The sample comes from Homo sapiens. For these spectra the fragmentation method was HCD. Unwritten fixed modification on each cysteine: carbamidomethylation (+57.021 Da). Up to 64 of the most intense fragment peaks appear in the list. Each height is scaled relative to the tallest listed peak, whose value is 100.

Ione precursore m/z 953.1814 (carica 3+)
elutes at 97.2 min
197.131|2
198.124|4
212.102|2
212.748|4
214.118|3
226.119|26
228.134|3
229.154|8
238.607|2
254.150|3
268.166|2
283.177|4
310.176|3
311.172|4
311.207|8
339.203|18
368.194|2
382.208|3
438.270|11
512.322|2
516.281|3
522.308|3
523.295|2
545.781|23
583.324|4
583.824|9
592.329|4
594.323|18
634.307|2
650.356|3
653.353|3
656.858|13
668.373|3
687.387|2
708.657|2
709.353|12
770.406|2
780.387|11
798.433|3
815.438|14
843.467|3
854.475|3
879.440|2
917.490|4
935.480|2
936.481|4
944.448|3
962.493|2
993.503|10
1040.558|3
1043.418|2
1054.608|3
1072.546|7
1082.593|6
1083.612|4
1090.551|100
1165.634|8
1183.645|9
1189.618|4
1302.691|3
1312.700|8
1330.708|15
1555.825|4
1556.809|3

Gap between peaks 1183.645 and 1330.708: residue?
The distance between the peaks is 147.063, which fits the residue mass of phenylalanine (F), 147.068.

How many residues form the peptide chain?
Number of residues: 32.

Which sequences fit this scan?
AGLGAGLGAFPAVTFPGALVPGGVADAAAAYK
Confidence: secure

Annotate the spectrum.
{"310.176": "y2+", "523.295": "y5+", "594.323": "y6+", "709.353": "y7+", "780.387": "y8+", "936.481": "y10+", "993.503": "y11+", "1090.551": "y12+", "545.781": "y12++", "1189.618": "y13+", "1302.691": "y14+", "668.373": "b9+", "815.438": "b10+", "1082.593": "b13+", "1183.645": "b14+", "1330.708": "b15+", "1555.825": "b18+", "1072.546": "y12-H2O+", "522.308": "b7-H2O+", "650.356": "b9-H2O+", "1165.634": "b14-H2O+", "1312.700": "b15-H2O+", "1054.608": "a13+", "212.102": "internal-PGG", "214.118": "internal-GGV", "226.119": "internal-PGA", "228.134": "internal-GLG", "254.150": "internal-VPG", "268.166": "internal-PAV", "311.172": "internal-VPGG", "339.203": "internal-PGAL", "382.208": "internal-PGGVA", "438.270": "internal-PGALV", "516.281": "internal-PAVTF"}